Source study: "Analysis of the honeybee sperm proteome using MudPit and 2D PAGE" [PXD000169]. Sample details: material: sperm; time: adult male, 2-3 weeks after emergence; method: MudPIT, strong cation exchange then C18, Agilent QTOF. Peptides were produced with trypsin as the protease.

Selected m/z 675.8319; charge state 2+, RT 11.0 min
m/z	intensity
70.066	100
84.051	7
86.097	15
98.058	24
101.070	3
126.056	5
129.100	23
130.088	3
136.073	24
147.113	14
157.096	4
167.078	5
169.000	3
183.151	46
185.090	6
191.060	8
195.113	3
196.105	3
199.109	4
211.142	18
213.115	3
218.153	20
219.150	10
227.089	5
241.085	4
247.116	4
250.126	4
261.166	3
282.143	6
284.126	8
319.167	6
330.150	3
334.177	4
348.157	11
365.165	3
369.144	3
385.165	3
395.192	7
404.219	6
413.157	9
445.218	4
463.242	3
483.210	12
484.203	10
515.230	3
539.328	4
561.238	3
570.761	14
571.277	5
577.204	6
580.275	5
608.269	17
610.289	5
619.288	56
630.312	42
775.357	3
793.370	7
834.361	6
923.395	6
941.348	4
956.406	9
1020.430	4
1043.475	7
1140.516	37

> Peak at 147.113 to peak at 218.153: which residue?
Taking the difference yields 71.040, in agreement with alanine (A), residue mass 71.037.

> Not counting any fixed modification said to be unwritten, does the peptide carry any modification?
No, none.

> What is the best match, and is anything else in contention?
#1 LPPSYYPEGEAK | 0.99

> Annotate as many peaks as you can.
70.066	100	imm P
84.051	7	n/a
86.097	15	imm L/I
98.058	24	n/a
101.070	3	n/a
126.056	5	n/a
129.100	23	y1-H2O
130.088	3	y1-NH3
136.073	24	imm Y
147.113	14	y1
157.096	4	internal-PS-CO
167.078	5	internal-PS-H2O
169.000	3	n/a
183.151	46	a2
185.090	6	internal-PS
191.060	8	n/a
195.113	3	internal-PP
196.105	3	n/a
199.109	4	n/a
211.142	18	b2
213.115	3	n/a
218.153	20	y2
219.150	10	n/a
227.089	5	n/a
241.085	4	n/a
247.116	4	n/a
250.126	4	n/a
261.166	3	n/a
282.143	6	internal-PPS
284.126	8	internal-PEG
319.167	6	n/a
330.150	3	n/a
334.177	4	n/a
348.157	11	internal-PSY
365.165	3	n/a
369.144	3	n/a
385.165	3	n/a
395.192	7	n/a
404.219	6	y4
413.157	9	n/a
445.218	4	n/a
463.242	3	n/a
483.210	12	n/a
484.203	10	internal-PEGEA
515.230	3	y5-H2O
539.328	4	n/a
561.238	3	n/a
570.761	14	y10(2+)
571.277	5	n/a
577.204	6	n/a
580.275	5	n/a
608.269	17	internal-PPSYY
610.289	5	y11-H2O(2+)
619.288	56	y11(2+)
630.312	42	y6
775.357	3	y7-H2O
793.370	7	y7
834.361	6	n/a
923.395	6	n/a
941.348	4	n/a
956.406	9	y8
1020.430	4	n/a
1043.475	7	y9
1140.516	37	y10

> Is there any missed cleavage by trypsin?
Count: 0.

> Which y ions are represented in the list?
y1, y2, y4, y6, y7, y8, y9, y10 and y11.

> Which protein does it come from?
Uncharacterized protein LOC100577015 (LOC100577015, A0A7M7MGS5), residues 197 to 208.

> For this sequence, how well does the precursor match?
m/z calculated: 675.8324. Resulting error: -0.8 ppm.